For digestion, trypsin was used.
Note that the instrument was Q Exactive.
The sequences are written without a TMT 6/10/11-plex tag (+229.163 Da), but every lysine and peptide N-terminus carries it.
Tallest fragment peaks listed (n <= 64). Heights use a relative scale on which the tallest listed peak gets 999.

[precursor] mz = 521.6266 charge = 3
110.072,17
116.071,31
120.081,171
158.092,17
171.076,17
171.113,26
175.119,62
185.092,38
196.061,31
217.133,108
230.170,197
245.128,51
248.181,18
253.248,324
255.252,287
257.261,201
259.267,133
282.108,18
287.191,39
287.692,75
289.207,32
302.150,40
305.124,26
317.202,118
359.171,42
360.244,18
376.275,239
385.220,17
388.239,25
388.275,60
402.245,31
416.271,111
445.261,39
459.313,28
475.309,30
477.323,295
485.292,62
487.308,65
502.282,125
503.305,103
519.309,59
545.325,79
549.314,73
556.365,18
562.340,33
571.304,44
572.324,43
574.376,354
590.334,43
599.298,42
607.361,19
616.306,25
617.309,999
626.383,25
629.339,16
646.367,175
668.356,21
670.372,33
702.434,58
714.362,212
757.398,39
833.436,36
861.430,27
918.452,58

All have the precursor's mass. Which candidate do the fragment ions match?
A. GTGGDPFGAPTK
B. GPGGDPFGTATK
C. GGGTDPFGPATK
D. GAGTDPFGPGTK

Answer: A

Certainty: near certain
Explained peaks: immonium F 120.081; internal-PF-CO 217.133; cleaved tag 230.170; internal-PF 245.128; b1 287.191; y3++ 287.692; internal-PFG 302.150; a2 360.244; y1 376.275; b2 388.239; b3 445.261; y2-H2O 459.313; y2 477.323; b4 502.282; y3-H2O 556.365; y3 574.376; b5-H2O 599.298; b5 617.309; y5 702.434; b6 714.362; a7 833.436; b7 861.430; b8 918.452